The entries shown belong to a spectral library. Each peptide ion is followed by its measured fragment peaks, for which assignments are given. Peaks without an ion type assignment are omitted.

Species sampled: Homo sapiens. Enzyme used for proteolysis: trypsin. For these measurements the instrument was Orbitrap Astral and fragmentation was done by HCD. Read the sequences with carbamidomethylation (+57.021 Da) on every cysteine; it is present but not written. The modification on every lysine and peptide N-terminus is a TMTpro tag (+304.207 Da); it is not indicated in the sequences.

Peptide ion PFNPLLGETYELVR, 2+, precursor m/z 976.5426
120.080,0.233 "immonium F";
136.075,0.200 "immonium Y";
175.119,0.621 "y1";
274.186,0.144 "y2";
305.213,0.455 "tag ion";
387.273,0.180 "y3";
521.339,0.278 "a2";
549.333,0.270 "b2";
663.377,0.738 "b3";
780.425,0.506 "y6";
873.516,0.155 "b5";
966.492,0.408 "y8";
1079.588,0.313 "y9";
1289.710,1.000 "y11";
1550.827,0.290 "y13";
1777.950,0.148 "b13"
Match confidence: 0.99